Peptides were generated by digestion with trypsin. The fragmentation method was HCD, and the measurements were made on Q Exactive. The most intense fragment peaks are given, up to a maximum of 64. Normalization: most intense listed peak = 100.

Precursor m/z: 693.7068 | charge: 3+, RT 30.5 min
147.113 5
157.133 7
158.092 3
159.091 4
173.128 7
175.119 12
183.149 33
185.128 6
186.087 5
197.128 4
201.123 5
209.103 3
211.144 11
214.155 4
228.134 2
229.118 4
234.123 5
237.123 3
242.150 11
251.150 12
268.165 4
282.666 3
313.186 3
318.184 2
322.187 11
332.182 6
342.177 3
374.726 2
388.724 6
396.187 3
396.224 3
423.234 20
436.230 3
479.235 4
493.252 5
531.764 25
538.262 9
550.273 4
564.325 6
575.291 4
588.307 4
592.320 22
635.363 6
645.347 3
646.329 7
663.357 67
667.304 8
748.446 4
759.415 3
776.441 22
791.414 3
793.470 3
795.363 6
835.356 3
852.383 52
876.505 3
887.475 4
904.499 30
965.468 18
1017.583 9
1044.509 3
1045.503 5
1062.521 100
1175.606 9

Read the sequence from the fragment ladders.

Precursor m/z = 693.7068, charge = 3+, neutral mass = 2078.099 Da.

y-ion series, C-terminus onward, starting at 19.018 (water plus a proton):
y1 175.119: +156.101 = R
y3 423.234: +248.115 = a mass that would fit F + T
y4 538.262: +115.028 = D
y5 667.304: +129.042 = E
y6 795.363: +128.059 = Q
y7 852.383: +57.020 = G
y8 965.468: +113.085 = L/I
y9 1062.521: +97.053 = P
y10 1175.606: +113.085 = L/I
From the last y ion to the intact peptide (MH+): 903.50 = a gap, left open

Starting from a proton (1.007), the b series reads from the N-terminus:
b2 251.150: +250.143 = a mass that would fit H + L/I
b3 322.187: +71.037 = A
b4 436.230: +114.043 = N
b5 493.252: +57.022 = G
b6 592.320: +99.068 = V
b7 663.357: +71.037 = A
b8 776.441: +113.084 = L/I
b9 904.499: +128.058 = Q
b10 1017.583: +113.084 = L/I

So far the sequence reads <250.143>ANGVALQLPLGQED<248.115>R, with masses in place of the unread parts. Any L could be I.

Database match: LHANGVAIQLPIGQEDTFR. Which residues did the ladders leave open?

250.143 Da is LH, whose residues add up to 250.143.
248.115 Da is TF, whose residues add up to 248.116.
Its calculated mass is 2078.091 Da, and the precursor gives 2078.099.

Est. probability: 0.99
Annotation:
internal AI-CO 157.133
y1-NH3 158.092
y1 175.119
internal LP-CO 183.149
internal AI 185.128
internal AN 186.087
internal HA 209.103
internal LP 211.144
internal IQ-CO 214.155
internal GVA 228.134
internal IQ 242.150
b2 251.150
internal PIG 268.165
internal AIQ 313.186
b3 322.187
b7++ 332.182
internal ANGV 342.177
b8++ 388.724
internal PIGQ 396.224
y3 423.234
b4 436.230
b5 493.252
y9++ 531.764
y4 538.262
a6 564.325
b6-NH3 575.291
y10++ 588.307
b6 592.320
a7 635.363
b7-H2O 645.347
b7-NH3 646.329
b7 663.357
y5 667.304
a8 748.446
b8-NH3 759.415
b8 776.441
y6 795.363
y7-NH3 835.356
y7 852.383
a9 876.505
b9-NH3 887.475
b9 904.499
y8 965.468
b10 1017.583
y9-H2O 1044.509
y9-NH3 1045.503
y9 1062.521
y10 1175.606